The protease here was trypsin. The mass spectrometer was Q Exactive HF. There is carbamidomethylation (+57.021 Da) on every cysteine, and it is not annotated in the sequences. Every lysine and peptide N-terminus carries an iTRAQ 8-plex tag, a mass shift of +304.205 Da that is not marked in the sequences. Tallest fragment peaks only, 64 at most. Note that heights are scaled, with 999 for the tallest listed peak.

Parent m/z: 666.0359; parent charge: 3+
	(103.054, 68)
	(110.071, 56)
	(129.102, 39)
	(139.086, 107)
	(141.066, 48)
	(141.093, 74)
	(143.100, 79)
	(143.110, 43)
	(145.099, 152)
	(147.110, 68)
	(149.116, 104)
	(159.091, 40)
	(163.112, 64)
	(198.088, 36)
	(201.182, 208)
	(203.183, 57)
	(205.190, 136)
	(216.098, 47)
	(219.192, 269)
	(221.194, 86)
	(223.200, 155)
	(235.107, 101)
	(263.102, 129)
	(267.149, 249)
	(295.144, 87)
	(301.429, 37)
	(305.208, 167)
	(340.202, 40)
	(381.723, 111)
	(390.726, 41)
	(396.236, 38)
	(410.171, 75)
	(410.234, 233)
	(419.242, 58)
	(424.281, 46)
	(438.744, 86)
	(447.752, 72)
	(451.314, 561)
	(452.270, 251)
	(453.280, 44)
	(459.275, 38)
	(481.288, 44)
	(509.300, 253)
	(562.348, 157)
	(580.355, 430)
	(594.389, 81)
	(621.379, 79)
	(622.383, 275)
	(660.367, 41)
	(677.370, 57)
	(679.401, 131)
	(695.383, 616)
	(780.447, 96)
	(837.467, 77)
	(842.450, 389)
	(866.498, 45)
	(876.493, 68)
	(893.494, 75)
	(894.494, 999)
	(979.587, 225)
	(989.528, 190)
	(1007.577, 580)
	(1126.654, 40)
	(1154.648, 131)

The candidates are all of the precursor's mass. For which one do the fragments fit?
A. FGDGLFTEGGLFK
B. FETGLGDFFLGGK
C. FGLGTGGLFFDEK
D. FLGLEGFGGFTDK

Answer: C, FGLGTGGLFFDEK.

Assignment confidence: 99%
Peak assignments: 451.314 is y1, 580.355 is y2, 695.383 is y3, 842.450 is y4, 989.528 is y5, 509.300 is b2, 622.383 is b3, 679.401 is b4, 780.447 is b5, 837.467 is b6, 894.494 is b7, 1007.577 is b8, 1154.648 is b9, 562.348 is y2-H2O, 677.370 is y3-H2O, 876.493 is b7-H2O, 424.281 is a1, 594.389 is a3, 866.498 is a7, 979.587 is a8, 1126.654 is a9, 660.367 is precursor-NH3+++, 198.088 is int. GTG-H2O, 216.098 is int. GTG, 235.107 is int. FD-CO, 263.102 is int. FD, 267.149 is int. FF-CO, 295.144 is int. FF, 410.171 is int. FFD